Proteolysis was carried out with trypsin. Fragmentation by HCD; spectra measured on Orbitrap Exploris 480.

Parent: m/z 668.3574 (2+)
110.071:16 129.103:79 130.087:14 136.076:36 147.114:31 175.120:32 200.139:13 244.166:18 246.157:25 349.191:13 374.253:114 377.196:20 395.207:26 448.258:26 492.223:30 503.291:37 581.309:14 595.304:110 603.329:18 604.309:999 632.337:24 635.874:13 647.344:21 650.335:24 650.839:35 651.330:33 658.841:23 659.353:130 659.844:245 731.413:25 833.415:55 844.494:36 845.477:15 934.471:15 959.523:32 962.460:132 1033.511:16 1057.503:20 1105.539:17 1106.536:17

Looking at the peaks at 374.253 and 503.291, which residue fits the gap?
Gap: 129.038 | Match: glutamate (E) | Residue mass: 129.043

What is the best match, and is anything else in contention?
YGRDLVEEARK [99%]

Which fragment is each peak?
147.11 [y1+ +K], 374.25 [y3+ +AR], 503.29 [y4+ +E], 632.34 [y5+ +E], 731.41 [y6+ +V], 844.49 [y7+ +L], 959.52 [y8+ +D], 377.20 [b3+ +YGR], 492.22 [b4+ +D], 833.42 [b7+ +LVE], 962.46 [b8+ +E], 1033.51 [b9+ +A], 595.30 [b10++ +R], 129.10 [y1-H2O+], 130.09 [y1-NH3+], 934.47 [a8+], 659.35 [parent-H2O++], 659.84 [parent-NH3++], 136.08 [Y immonium]

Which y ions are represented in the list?
y1, y3, y4, y5, y6, y7 and y8.